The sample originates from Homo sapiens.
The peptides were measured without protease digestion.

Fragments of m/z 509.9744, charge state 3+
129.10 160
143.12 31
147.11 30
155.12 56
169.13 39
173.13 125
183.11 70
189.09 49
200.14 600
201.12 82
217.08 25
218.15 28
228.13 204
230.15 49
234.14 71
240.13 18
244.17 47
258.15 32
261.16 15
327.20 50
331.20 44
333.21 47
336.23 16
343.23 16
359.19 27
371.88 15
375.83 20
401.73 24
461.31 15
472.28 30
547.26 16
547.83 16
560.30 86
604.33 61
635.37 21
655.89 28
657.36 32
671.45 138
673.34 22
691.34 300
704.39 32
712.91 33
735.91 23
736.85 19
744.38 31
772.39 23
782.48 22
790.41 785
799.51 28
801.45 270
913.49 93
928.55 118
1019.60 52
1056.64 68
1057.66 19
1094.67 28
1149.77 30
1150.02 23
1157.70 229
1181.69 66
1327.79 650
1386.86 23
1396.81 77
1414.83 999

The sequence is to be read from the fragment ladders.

Converting the precursor at m/z 509.9744 (3+) to neutral mass gives 1526.901 Da.

Stepping through the y ions from the C-terminus, beginning from water plus a proton (19.018):
y1 147.11: +128.09 = K
y2 234.14: +87.03 = S
y3 333.21: +99.07 = V
y4 461.31: +128.10 = K
y6 671.45: +210.14 = a gap that may be L/I + P (this step gives no order)
y7 799.51: +128.06 = Q
y8 928.55: +129.04 = E
y9 1056.64: +128.09 = K
y10 1157.70: +101.06 = T
y12 1327.79: +170.09 = a gap that may be A + V, or G + L/I (this step gives no order)
y13 1414.83: +87.04 = S
Last y -> MH+ (whole peptide): 113.08 = L/I

Stepping through the b ions from the N-terminus, beginning from a proton (1.007):
b2 201.12: +200.11 = a gap that may be L/I + S, or T + V (this step gives no order)
b3 258.15: +57.03 = G
b5 472.28: +214.13 = a gap that may be L/I + T (this step gives no order)

The complement of y 1157.70 lies 113.07 from b 258.15: L/I

That gives LSGLTKEQ[gap 210.14]KVSK; these steps do not settle the rest. L stands for leucine or isoleucine, which have the same mass.

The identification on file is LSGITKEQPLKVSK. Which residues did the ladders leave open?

210.14 Da is PL, whose residues add up to 210.137.
Whole peptide: calculated 1526.903 Da, measured 1526.901.

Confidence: 0.99
Assignments:
mz,ion
1414.83,y13
1327.79,y12
1157.70,y10
129.10,y1-H2O
671.45,y6
173.13,a2
928.55,y8
201.12,b2
1396.81,y13-H2O
234.14,y2
183.11,b2-H2O
1056.64,y9
230.15,a3
333.21,y3
258.15,b3
147.11,y1
472.28,b5
655.89,y12-NH3 2+
799.51,y7
359.19,internal-TKE
782.48,y7-NH3
240.13,b3-H2O
336.23,y6 2+
343.23,internal-ITK
461.31,y4